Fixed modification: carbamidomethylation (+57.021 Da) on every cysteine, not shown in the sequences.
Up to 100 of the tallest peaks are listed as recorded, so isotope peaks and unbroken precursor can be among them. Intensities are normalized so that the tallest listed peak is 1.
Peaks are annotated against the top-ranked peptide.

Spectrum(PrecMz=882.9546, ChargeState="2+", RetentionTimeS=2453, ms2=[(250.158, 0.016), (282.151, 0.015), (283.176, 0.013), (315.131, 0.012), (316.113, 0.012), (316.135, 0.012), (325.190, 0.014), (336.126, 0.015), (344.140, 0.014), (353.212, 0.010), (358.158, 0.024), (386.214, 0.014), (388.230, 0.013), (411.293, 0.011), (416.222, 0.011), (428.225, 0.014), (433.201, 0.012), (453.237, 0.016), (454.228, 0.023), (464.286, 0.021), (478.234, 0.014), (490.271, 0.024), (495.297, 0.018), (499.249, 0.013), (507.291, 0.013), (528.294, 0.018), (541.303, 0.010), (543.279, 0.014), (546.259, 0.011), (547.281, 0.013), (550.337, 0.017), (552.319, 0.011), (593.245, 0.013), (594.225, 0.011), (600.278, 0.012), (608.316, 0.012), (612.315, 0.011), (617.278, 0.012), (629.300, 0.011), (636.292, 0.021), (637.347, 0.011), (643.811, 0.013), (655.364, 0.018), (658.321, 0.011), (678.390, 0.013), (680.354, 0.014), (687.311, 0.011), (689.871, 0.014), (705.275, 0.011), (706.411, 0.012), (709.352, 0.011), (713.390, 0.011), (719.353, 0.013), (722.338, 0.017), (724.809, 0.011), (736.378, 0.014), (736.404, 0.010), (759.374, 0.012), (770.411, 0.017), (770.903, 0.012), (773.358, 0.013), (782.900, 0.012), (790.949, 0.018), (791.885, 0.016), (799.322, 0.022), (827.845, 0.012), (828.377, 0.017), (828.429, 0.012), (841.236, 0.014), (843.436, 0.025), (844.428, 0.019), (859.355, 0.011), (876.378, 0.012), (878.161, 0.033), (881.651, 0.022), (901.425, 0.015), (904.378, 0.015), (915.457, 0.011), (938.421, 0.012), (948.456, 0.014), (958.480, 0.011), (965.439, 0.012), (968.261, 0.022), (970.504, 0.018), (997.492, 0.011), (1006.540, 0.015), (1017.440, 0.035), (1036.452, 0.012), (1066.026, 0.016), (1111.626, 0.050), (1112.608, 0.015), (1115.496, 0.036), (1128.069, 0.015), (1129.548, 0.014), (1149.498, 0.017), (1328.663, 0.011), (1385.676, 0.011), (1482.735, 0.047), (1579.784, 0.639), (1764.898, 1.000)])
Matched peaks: 464.286 = y4+, 678.390 = y6+ +DV, 1328.663 = y11+, 1385.676 = y12+ +G, 1482.735 = y13+ +P, 1579.784 = y14+ +P, 283.176 = b3+ +GKP, 550.337 = b6+ +PGL, 713.390 = b7+ +Y, 828.429 = b8+ +D, 736.378 = b14++, 1764.898 = precursor+, 546.259 = int. PGLYD
ID: GKPPGLYDMQDVLGFK [high]
Modified residues: none | Formula: C81H125N19O23S | Theoretical neutral mass: 1763.8916 Da | Cleavages seen: 10 of 15 | From protein: 4-hydroxy-tetrahydrodipicolinate reductase (dapB, Q9A2L1) | Residues: 241-256 | Protein's organism: Caulobacter vibrioides | Observed mass: 1763.895 Da

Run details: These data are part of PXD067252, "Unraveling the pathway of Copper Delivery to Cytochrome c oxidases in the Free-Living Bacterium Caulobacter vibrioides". Material from Caulobacter vibrioides NA1000 was analysed. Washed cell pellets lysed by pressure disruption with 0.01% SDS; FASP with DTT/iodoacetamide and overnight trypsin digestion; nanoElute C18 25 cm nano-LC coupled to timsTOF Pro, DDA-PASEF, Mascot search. Sample conditions: strain: NA1000; material: whole cells. The digest was prepared with trypsin. Measured on timsTOF Pro.